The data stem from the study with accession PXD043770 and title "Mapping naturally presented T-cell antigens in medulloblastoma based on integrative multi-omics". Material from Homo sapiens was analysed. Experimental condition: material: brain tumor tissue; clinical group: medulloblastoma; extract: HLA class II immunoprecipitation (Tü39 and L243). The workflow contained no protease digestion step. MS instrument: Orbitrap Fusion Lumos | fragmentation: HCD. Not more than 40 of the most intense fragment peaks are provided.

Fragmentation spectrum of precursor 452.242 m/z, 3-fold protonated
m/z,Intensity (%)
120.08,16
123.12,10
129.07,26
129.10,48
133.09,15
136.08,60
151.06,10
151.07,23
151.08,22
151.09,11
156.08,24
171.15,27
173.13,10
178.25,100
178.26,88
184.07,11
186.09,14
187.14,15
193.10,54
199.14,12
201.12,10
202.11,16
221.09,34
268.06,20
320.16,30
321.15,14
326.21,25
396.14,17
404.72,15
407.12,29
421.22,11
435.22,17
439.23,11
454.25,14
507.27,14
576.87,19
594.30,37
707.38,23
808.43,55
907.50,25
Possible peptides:
* GAGYVVTISHTIH, 0.99
PTMs: none
Elemental formula: C61H95N17O18
Monoisotopic mass: 1353.7041 Da
Bond coverage: 8 of 12
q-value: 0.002
Protein: VWFA and cache domain-containing protein 1 (CACHD1, Q5VU97)
Assignments: b2 = 129.07 | imm. Y = 136.08 | y1 = 156.08 | b3 = 186.09 | int GYV = 320.16 | y7(2+) = 404.72 | int TISH = 439.23 | y8(2+) = 454.25 | y4 = 507.27 | y5 = 594.30 | y6 = 707.38 | y7 = 808.43 | y8 = 907.50